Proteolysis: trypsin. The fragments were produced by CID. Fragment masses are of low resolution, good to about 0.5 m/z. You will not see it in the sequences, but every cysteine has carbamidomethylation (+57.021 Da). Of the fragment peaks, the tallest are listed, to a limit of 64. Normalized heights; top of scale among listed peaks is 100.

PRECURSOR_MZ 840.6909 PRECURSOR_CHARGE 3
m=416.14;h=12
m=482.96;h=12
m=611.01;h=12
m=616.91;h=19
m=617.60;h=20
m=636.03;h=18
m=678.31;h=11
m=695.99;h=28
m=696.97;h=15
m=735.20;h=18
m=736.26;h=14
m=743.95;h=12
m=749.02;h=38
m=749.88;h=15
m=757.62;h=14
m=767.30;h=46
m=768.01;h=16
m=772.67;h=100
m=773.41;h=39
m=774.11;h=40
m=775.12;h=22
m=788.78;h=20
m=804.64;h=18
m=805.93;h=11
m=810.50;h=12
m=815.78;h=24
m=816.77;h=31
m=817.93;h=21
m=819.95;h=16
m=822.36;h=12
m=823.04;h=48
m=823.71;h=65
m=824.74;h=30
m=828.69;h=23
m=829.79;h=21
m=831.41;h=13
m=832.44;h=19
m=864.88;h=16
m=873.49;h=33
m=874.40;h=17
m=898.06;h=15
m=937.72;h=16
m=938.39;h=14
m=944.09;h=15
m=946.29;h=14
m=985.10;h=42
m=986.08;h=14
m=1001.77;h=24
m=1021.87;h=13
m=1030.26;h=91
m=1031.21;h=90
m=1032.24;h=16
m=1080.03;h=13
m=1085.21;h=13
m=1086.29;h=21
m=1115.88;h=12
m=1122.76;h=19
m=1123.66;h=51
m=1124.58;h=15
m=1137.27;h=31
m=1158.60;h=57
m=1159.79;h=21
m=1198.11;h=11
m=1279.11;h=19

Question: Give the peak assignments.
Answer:
772.67,y20+++
1030.26,y17++
1158.60,y20++
774.11,y6
749.02,y19+++
873.49,y14++
1137.27,b20++
1001.77,y16++
775.12,y6 iso1
788.78,b14++
938.39,y15++

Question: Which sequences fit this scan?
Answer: GFAGQGQEDCHCTQGIYTFDTK
Confidence: confident
Runners-up: none found

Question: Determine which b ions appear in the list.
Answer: b14 and b20.

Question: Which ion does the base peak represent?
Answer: Assignment for m/z 772.67: y20+++, i.e. the last 20 residues (AGQGQEDCHCTQGIYTFDTK), charge 3+.